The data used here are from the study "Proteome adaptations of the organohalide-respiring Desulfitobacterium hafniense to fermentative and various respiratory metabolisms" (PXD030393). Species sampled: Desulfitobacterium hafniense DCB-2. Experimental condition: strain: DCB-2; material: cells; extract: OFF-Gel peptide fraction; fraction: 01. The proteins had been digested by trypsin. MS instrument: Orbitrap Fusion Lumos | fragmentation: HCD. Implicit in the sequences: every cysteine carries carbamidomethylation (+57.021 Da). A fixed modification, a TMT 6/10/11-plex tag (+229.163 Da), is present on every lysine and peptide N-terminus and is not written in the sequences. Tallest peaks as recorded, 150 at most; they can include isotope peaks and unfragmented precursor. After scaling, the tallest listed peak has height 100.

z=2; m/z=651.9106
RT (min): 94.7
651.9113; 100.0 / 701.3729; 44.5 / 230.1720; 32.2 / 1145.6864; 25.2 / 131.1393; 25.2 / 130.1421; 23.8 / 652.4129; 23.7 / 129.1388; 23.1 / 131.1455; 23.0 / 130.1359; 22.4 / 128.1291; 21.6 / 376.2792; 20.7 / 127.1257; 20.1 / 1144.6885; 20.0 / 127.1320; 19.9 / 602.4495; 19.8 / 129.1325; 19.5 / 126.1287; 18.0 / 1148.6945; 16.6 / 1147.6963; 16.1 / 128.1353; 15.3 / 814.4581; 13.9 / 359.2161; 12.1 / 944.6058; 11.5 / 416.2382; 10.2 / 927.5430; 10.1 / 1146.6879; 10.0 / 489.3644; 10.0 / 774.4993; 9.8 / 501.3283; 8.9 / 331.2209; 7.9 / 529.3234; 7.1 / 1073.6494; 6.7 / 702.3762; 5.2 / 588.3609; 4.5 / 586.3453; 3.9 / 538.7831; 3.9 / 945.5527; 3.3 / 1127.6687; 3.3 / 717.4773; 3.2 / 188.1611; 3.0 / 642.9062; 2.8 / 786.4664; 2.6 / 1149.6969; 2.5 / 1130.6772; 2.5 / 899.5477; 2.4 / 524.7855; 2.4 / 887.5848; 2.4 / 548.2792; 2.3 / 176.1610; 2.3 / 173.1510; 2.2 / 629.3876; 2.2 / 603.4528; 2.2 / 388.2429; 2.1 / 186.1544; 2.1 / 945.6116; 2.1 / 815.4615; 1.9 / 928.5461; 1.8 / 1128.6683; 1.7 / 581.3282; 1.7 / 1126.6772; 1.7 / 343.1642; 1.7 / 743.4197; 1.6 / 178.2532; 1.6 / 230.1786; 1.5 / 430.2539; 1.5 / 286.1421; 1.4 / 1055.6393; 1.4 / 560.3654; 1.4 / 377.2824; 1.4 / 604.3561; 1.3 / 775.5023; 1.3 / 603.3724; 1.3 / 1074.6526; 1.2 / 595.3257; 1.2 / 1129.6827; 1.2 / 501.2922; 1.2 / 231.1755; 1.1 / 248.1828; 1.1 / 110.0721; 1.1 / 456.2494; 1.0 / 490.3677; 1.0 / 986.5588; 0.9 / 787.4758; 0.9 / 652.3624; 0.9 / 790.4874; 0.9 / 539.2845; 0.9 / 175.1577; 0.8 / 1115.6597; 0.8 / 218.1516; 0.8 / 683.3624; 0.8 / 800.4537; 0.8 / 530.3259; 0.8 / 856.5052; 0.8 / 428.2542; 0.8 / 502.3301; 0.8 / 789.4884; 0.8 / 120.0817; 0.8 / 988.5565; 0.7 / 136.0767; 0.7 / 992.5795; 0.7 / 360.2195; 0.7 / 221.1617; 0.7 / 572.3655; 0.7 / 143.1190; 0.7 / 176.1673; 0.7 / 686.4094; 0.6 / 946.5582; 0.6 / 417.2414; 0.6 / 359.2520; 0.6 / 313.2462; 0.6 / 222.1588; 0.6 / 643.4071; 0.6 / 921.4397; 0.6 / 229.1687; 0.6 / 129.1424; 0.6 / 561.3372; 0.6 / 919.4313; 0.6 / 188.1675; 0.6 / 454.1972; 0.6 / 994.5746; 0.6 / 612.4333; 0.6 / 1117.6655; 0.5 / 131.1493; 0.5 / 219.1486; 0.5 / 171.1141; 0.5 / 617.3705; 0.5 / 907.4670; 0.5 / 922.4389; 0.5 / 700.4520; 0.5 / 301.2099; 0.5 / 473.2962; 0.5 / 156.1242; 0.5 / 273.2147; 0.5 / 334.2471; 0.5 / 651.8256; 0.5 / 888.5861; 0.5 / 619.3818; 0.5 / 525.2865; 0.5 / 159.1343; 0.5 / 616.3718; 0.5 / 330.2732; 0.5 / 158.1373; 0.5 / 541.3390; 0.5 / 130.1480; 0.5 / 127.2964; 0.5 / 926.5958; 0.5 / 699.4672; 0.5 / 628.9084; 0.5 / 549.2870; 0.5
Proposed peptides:
1. EGLGDLLK: 99%
Molecular formula: C53[13C]8H105N11[15N]2O17 | Precursor mass error: +8.1 ppm | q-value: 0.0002 | Protein match: Type IV pilus assembly PilZ (Dhaf_4131, B8FTP8) | Protein positions: 119-126 | Organism: Desulfitobacterium hafniense | Observed mass: 1301.807 Da
Annotation:
| m/z | ion |
|---|---|
| 376.2792 | y1+ |
| 489.3644 | y2+ |
| 602.4495 | y3+ |
| 717.4773 | y4+ |
| 774.4993 | y5+ |
| 887.5848 | y6+ |
| 944.6058 | y7+ |
| 359.2161 | b1+ |
| 416.2382 | b2+ |
| 529.3234 | b3+ |
| 586.3453 | b4+ |
| 701.3729 | b5+ |
| 814.4581 | b6+ |
| 927.5430 | b7+ |
| 359.2520 | y1-NH3+ |
| 699.4672 | y4-H2O+ |
| 700.4520 | y4-NH3+ |
| 926.5958 | y7-H2O+ |
| 683.3624 | b5-H2O+ |
| 331.2209 | a1+ |
| 388.2429 | a2+ |
| 501.3283 | a3+ |
| 786.4664 | a6+ |
| 899.5477 | a7+ |
| 642.9062 | p-H2O++ |
| 651.9113 | p++ |
| 143.1190 | internal GL-CO |
| 171.1141 | internal GL |
| 286.1421 | internal LGD |
| 343.1642 | internal GLGD |
| 230.1720 | whole tag |
| 126.1287 | tag reporter |
| 127.1257 | tag reporter |
| 127.1320 | tag reporter |
| 128.1291 | tag reporter |
| 128.1353 | tag reporter |
| 129.1325 | tag reporter |
| 129.1388 | tag reporter |
| 129.1424 | tag reporter |
| 130.1359 | tag reporter |
| 130.1421 | tag reporter |
| 130.1480 | tag reporter |
| 131.1393 | tag reporter |
| 131.1455 | tag reporter |
| 131.1493 | tag reporter |
| 231.1755 | whole tag isotope |
| 360.2195 | b1+ isotope |
| 377.2824 | y1+ isotope |
| 417.2414 | b2+ isotope |
| 490.3677 | y2+ isotope |
| 502.3301 | a3+ isotope |
| 530.3259 | b3+ isotope |
| 603.4528 | y3+ isotope |
| 643.4071 | p-H2O++ isotope |
| 652.4129 | p++ isotope |
| 702.3762 | b5+ isotope |
| 775.5023 | y5+ isotope |
| 787.4758 | a6+ isotope |
| 815.4615 | b6+ isotope |
| 888.5861 | y6+ isotope |
| 928.5461 | b7+ isotope |
| 945.6116 | y7+ isotope |